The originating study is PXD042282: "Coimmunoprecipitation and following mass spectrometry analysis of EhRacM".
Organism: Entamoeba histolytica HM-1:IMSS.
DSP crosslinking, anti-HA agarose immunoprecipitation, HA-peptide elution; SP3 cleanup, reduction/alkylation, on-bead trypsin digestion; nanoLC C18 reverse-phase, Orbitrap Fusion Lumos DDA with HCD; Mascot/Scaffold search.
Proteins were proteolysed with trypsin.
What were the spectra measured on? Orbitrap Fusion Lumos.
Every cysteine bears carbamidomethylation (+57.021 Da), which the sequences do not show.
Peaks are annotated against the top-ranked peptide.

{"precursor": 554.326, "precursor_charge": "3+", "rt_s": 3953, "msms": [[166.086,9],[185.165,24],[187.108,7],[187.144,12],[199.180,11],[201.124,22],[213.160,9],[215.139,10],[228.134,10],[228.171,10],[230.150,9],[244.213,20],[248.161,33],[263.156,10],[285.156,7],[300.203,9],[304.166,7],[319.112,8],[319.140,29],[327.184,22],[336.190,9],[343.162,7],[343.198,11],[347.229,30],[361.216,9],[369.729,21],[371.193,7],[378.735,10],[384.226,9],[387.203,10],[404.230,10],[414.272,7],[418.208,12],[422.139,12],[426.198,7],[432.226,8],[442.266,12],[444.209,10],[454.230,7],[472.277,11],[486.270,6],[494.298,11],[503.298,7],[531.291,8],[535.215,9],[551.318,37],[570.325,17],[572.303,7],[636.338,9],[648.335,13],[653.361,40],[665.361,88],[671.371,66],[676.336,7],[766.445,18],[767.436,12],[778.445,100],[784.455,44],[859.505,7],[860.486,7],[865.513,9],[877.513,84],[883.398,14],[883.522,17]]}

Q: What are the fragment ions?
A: 185.165 = IV-CO internal, 187.144 = TI-CO internal, 201.124 = VT internal, 213.160 = IV internal, 215.139 = TI internal, 228.134 = VQ internal, 228.171 = b2, 230.150 = y2-H2O, 248.161 = y2, 285.156 = LNG internal, 304.166 = GFV internal, 319.140 = NGF internal, 327.184 = b6-H2O++, 336.190 = b6++, 343.162 = DVQ internal, 343.198 = b3, 347.229 = y3, 384.226 = VLNG internal, 414.272 = a4, 418.208 = NGFV internal, 432.226 = LNGF internal, 442.266 = b4, 444.209 = DVQT internal, 494.298 = y4, 551.318 = y5, 570.325 = b5, 648.335 = y6-NH3, 653.361 = b6-H2O, 665.361 = y6, 671.371 = b6, 766.445 = b7-H2O, 767.436 = b7-NH3, 778.445 = y7, 784.455 = b7, 859.505 = y8-H2O, 860.486 = y8-NH3, 865.513 = b8-H2O, 877.513 = y8, 883.522 = b8

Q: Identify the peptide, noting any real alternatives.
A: VKDVQTIVLNGFVTK
Match confidence: secure

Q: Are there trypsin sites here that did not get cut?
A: 1 left uncut: after K2.